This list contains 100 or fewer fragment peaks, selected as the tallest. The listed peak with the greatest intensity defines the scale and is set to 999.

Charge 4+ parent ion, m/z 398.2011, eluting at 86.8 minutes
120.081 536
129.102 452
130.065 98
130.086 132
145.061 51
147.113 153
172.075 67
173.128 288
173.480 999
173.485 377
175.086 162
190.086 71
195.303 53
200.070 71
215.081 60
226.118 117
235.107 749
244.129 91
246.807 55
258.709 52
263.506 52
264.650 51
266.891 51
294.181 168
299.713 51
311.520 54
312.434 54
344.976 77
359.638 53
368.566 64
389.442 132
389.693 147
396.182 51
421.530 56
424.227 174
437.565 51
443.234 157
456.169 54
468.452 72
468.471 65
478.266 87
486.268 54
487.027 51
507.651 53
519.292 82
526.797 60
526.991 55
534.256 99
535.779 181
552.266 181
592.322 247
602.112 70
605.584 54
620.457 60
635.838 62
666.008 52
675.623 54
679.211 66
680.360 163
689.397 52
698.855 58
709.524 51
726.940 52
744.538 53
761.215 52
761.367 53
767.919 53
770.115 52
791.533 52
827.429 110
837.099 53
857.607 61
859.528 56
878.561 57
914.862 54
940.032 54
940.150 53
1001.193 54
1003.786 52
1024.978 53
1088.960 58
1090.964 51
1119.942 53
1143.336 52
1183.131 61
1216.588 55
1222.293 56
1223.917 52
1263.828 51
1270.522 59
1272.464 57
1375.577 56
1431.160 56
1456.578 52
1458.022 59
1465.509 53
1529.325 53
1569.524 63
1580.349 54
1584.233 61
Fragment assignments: 147.113 y1 +K, 294.181 y2 +F, 552.266 y4 +EE, 680.360 y5 +K, 827.429 y6 +F, 478.266 y7++ +K, 535.779 y8++ +D, 592.322 y9++ +L, 635.838 y10++ +S, 424.227 y10+++, 443.234 y11+++ +G, 129.102 y1-H2O, 130.086 y1-NH3, 534.256 y4-H2O, 235.107 a2, 519.292 int(DKFK), 120.081 F immonium
Peptide candidates:
1. DFGSLDKFKEEFK, 0.99
Modifications: none
Calculated monoisotopic mass: 1588.7773 Da
Error: -1.3 ppm
Cleavages seen: 10 of 12
Neutral mass: 1588.775 Da
Residues whose order the peaks leave open: D1-F2

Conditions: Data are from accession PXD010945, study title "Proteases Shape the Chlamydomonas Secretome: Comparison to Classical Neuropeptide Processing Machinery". Sample from Chlamydomonas reinhardtii. Sample conditions: material: soluble secretome of mating gametes; extract: SDS-PAGE gel slice, tryptic digest. The digestion used trypsin. The mass spectrometer used was Orbitrap Fusion, with HCD as the fragmentation method.